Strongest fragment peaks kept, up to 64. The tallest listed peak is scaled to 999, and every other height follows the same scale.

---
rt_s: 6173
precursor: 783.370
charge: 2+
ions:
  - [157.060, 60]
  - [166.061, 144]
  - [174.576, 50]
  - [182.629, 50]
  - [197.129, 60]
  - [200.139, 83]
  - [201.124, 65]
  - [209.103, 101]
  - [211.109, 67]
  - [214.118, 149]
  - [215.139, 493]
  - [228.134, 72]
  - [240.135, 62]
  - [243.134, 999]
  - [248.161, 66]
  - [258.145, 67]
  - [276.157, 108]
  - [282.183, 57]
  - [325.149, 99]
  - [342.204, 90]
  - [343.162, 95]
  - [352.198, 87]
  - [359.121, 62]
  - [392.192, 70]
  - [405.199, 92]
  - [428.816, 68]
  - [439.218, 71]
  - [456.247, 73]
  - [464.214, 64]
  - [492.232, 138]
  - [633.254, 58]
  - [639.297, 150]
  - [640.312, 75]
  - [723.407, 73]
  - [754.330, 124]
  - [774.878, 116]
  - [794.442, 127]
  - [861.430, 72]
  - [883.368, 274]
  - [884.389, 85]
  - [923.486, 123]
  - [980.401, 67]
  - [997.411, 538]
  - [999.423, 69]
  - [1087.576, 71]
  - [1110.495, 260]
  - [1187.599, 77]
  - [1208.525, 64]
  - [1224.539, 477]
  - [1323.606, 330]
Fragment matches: 200.139 = internal NL-CO; 214.118 = internal VN; 215.139 = a2; 228.134 = internal NL; 243.134 = b2; 258.145 = y2-H2O; 276.157 = y2; 325.149 = internal EVN-H2O; 342.204 = b3; 343.162 = internal EVN; 359.121 = internal NED; 405.199 = y3; 439.218 = b4-NH3; 456.247 = b4; 492.232 = y4; 639.297 = y5; 754.330 = y6; 883.368 = y7; 997.411 = y8; 1110.495 = y9; 1224.539 = y10; 1323.606 = y11
Top candidate: LEVNLNEDFSEEK
Conf.: very high, 99%
Mods: none; Calculated monoisotopic mass: 1564.7257 Da; Matched intensity: 69%; Bonds covered: 10 of 12; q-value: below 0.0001; Taxon: Aquifex aeolicus; Neutral mass: 1564.725 Da; Order taken from the database: L1-E2, E12-K13

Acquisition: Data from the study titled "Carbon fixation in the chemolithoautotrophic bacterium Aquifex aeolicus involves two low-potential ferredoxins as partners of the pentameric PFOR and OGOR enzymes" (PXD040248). Species sampled: Aquifex aeolicus. Sample conditions: strain: VF5; material: cells; medium: SME mineral medium with thiosulfate under H2/CO2; time: late exponential phase; extract: total protein extract (5% SDS), S-Trap digestion. The proteins underwent trypsin digestion. Instrument = Q Exactive; fragmentation = HCD.